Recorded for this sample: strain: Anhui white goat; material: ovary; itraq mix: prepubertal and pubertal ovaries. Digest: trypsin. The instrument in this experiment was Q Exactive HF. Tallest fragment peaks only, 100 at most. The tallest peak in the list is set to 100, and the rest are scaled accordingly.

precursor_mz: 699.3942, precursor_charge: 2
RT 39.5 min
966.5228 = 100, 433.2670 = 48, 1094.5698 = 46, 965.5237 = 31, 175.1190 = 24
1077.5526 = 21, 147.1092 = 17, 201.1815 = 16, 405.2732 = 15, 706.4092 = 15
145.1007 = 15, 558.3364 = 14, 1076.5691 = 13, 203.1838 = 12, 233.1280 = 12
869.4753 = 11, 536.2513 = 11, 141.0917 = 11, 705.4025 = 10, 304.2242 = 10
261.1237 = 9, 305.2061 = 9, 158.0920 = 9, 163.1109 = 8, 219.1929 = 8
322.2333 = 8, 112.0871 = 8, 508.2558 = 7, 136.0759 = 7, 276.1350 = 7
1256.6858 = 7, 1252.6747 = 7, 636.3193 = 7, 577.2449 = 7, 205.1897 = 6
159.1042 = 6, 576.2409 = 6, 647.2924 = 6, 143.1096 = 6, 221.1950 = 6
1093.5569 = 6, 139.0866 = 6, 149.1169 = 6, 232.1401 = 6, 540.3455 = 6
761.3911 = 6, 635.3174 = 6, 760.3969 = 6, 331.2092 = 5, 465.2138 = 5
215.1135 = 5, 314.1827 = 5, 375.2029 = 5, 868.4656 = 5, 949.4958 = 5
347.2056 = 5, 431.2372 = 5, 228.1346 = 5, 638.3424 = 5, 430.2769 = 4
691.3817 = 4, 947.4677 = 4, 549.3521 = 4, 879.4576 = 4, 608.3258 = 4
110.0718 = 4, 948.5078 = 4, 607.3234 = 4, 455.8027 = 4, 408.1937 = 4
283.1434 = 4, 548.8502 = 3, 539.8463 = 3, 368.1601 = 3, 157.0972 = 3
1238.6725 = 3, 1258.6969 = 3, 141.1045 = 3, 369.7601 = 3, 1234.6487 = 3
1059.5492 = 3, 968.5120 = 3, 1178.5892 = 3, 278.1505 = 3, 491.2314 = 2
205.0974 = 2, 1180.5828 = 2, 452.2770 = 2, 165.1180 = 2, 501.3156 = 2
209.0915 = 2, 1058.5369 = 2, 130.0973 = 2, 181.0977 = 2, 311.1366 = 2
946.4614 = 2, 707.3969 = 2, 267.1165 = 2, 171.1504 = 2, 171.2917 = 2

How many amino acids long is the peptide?
10 residues long.

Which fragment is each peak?
175.12 [y1], 232.14 [y2], 331.21 [y3], 430.28 [y4], 501.32 [y5], 558.34 [y6], 705.40 [y7], 868.47 [y8], 965.52 [y9], 433.27 [b1], 968.51 [b6], 158.09 [y1-17], 215.11 [y2-17], 314.18 [y3-17], 879.46 [b5-18], 405.27 [a1], 228.13 [internal GAV], 276.14 [internal FGA], 368.16 [internal YFG], 375.20 [internal FGAV], 408.19 [internal PYF], 465.21 [internal PYFG], 536.25 [internal PYFGA], 635.32 [internal PYFGAV], 112.09 [imm(R-17)], 136.08 [imm(Y)]

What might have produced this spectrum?
[iTRAQ8plex]-QPYFGAVVGR
Confidence in the match: almost certain, 99%
Probably mixed in: [iTRAQ8plex]-FADLSEAANR, 2+, precursor 699.36. Ions: 431.24 [y4], 638.34 [b3], 760.40 [y7], 946.46 [y9]